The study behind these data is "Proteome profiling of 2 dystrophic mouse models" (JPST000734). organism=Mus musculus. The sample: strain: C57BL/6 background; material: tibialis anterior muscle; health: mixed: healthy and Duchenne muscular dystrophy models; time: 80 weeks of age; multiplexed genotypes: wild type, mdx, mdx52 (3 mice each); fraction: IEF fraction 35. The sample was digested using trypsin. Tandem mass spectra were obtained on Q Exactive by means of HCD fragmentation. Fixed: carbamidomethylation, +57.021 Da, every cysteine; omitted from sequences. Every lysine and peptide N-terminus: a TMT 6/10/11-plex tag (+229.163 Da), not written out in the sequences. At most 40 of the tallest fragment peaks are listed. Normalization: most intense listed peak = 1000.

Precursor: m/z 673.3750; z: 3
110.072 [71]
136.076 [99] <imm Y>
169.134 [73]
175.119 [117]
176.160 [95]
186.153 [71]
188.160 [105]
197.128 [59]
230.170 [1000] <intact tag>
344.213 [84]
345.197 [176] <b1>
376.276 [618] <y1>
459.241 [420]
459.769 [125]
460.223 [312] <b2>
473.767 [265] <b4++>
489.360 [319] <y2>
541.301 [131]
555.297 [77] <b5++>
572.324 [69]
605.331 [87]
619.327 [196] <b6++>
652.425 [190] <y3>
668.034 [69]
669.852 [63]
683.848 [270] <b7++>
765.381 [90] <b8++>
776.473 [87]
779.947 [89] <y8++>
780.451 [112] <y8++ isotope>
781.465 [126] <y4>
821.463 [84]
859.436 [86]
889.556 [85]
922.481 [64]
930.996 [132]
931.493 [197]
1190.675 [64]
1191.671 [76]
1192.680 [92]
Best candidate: DDKEYQEYLK (prob. 99%)
Mods: only the fixed ones | Elemental formula: C83[13C]12H147N16[15N]3O28 | Theoretical neutral mass: 2017.0977 Da | Error: +2.7 ppm | Protein match: RNA guanine-N7 methyltransferase activating subunit (Ramac, Q9CQY2) | Location: 22-31 | Taxon: Mus musculus | Order taken from the database: K3-E4